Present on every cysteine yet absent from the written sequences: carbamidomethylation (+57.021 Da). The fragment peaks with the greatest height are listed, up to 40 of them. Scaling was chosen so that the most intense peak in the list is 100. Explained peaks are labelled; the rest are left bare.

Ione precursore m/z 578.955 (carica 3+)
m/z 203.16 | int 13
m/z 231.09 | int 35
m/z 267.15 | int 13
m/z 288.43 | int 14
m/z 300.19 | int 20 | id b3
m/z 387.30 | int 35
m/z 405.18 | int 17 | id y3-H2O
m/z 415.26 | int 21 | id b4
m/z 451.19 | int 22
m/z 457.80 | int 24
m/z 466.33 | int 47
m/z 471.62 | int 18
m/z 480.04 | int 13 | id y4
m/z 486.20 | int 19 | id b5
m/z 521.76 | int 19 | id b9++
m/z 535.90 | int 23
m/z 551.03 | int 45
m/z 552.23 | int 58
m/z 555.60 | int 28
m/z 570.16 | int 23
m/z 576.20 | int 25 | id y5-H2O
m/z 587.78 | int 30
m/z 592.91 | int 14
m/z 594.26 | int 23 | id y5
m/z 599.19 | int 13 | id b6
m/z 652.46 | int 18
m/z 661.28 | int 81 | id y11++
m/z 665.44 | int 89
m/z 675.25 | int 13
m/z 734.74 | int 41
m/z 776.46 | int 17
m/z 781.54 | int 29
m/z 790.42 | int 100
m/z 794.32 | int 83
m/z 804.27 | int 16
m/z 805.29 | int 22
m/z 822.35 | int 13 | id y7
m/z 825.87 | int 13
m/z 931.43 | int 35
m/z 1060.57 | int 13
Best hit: ADIDALWQEVNGTFR, confident
Formula: C77H115N21O25
Share of listed intensity explained: 22%
Bond coverage: 8 of 14
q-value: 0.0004
Source protein: Amidohydrolase AmhX (amhX, P54983)
Measured neutral mass: 1733.843 Da

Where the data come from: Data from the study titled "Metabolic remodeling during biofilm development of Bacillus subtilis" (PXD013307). Sample from Bacillus subtilis subsp. subtilis NCIB 3610 = ATCC 6051 = DSM 10. Proteins were subjected to digestion with trypsin. Peptides were fragmented with HCD. MS2 resolution: low (0.5 m/z tolerance).